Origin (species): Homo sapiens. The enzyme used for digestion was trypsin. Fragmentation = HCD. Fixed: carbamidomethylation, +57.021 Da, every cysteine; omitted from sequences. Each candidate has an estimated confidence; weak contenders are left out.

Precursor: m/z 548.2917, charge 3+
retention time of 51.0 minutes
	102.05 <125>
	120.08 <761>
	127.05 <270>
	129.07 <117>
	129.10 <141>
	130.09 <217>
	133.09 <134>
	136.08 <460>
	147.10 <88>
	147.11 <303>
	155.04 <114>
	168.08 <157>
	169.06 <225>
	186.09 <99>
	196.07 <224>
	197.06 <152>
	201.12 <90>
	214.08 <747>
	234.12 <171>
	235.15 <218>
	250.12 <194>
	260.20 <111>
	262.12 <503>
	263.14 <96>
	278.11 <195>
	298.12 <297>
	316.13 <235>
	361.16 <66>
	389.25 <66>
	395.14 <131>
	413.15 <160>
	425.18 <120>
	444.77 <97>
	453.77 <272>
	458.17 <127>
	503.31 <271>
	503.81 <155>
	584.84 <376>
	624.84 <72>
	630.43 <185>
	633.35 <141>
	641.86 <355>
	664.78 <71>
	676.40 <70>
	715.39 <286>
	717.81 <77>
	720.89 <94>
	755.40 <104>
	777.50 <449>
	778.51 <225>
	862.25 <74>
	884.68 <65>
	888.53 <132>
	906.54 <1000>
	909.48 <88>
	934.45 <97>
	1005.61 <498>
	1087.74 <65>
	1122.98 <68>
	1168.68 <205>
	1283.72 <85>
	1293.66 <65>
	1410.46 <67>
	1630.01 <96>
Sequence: [Acetyl]-GNFNYVEFTRILK 99%
Formula: C77H115N19O21
Theoretical neutral mass: 1641.8515 Da
Explained intensity: 72%
Cleavages seen: 9 of 12
Protein's organism: Homo sapiens
Precursor neutral mass: 1641.853 Da
Order taken from the database: G1-N2, T9-I11
Interpreted peaks:
| m/z | ion |
|---|---|
| 102.05 | E immonium |
| 120.08 | F immonium |
| 129.10 | y1-H2O |
| 130.09 | y1-NH3 |
| 136.08 | Y immonium |
| 147.11 | y1 |
| 186.09 | a2 |
| 196.07 | b2-H2O |
| 197.06 | b2-NH3 |
| 214.08 | b2 |
| 234.12 | int(NF-CO) |
| 235.15 | int(YV-CO) |
| 250.12 | int(NY-CO) |
| 260.20 | y2 |
| 262.12 | int(NF) |
| 263.14 | int(YV) |
| 278.11 | int(NY) |
| 361.16 | b3 |
| 389.25 | y6++ |
| 425.18 | int(FNY) |
| 444.77 | y7-H2O++ |
| 453.77 | y7++ |
| 458.17 | b4-NH3 |
| 503.31 | y8++ |
| 584.84 | y9++ |
| 630.43 | y5 |
| 633.35 | y10-NH3++ |
| 641.86 | y10++ |
| 715.39 | y11++ |
| 777.50 | y6 |
| 888.53 | y7-H2O |
| 906.54 | y7 |
| 1005.61 | y8 |
| 1168.68 | y9 |